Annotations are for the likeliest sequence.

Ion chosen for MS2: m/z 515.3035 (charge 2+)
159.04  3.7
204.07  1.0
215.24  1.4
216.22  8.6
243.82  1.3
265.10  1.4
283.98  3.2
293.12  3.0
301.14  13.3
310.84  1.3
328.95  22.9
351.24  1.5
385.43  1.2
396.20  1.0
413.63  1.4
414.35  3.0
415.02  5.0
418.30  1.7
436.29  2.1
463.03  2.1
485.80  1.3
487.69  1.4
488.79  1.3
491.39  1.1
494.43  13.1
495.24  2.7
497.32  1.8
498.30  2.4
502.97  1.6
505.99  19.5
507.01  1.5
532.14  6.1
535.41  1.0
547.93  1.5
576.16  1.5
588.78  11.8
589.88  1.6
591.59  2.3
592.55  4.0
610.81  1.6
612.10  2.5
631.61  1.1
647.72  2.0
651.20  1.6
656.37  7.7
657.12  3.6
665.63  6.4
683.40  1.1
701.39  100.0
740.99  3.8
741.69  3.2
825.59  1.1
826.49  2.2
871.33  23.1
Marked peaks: y6+ (701.39), y8+ (871.33), b4+ (328.95), prec-H2O++ (505.99), a4+ (301.14), b3+ (216.22), b6+ (612.10), b8+ (826.49), y8++ (436.29)
Rank 1: SAGLPWTLGK
Estimated confidence: 0.95
Modifications: none; Theoretical neutral mass: 1028.5655 Da; Intensity explained: 61%; Backbone bonds with an ion: 5 of 9; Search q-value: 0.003; Residues whose order the peaks leave open: S1-A2, P5-W6, T7-L8, G9-K10

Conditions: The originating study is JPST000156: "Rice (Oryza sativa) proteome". The sample is from Oryza sativa. Proteolysis was carried out with trypsin. The data come from LTQ Orbitrap. MS2 resolution: low (0.5 m/z tolerance).